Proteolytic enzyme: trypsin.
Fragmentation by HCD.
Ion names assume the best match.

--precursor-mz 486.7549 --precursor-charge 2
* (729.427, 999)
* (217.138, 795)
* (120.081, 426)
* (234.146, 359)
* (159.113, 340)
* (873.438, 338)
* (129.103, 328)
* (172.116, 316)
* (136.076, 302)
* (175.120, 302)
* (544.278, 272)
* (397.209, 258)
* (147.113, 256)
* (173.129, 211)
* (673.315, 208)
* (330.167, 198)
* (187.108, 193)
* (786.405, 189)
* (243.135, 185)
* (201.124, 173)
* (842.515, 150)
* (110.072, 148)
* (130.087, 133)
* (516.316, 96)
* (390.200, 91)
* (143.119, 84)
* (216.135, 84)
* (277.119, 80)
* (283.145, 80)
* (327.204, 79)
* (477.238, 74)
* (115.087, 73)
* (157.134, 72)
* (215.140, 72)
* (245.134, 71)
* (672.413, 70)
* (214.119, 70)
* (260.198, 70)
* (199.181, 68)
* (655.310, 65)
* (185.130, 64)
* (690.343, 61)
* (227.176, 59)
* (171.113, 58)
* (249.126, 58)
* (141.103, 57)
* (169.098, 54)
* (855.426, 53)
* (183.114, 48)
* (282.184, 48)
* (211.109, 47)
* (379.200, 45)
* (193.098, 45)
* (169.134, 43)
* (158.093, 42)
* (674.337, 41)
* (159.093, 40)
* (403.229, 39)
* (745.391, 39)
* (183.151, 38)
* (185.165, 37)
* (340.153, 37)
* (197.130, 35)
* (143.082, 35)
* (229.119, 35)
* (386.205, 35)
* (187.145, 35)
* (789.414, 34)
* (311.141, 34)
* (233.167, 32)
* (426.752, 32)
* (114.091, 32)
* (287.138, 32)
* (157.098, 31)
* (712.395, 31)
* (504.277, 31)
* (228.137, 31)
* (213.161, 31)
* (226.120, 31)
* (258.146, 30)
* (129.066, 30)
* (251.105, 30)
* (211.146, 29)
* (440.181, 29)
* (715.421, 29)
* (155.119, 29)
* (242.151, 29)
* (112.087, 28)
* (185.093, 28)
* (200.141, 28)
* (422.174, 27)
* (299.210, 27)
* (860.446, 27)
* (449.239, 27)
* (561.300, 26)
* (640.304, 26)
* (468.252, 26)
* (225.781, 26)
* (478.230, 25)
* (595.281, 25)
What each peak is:
m/z 147.11: y1
m/z 234.15: y2
m/z 397.21: y3
m/z 544.28: y4
m/z 673.32: y5
m/z 786.41: y6
m/z 873.44: y7
m/z 187.11: b2
m/z 129.10: y1-H2O
m/z 130.09: y1-NH3
m/z 216.14: y2-H2O
m/z 379.20: y3-H2O
m/z 655.31: y5-H2O
m/z 855.43: y7-H2O
m/z 169.10: b2-H2O
m/z 282.18: b3-H2O
m/z 159.11: a2
m/z 330.17: internal SLE
m/z 390.20: internal LEF
m/z 422.17: internal EFY-H2O
m/z 440.18: internal EFY
m/z 477.24: internal SLEF
m/z 120.08: imm. F
m/z 136.08: imm. Y
Candidate peptides:
- VSLEFYSK - almost certain, 99%
Calculated monoisotopic mass: 971.4964 Da; Mass error: -1.2 ppm; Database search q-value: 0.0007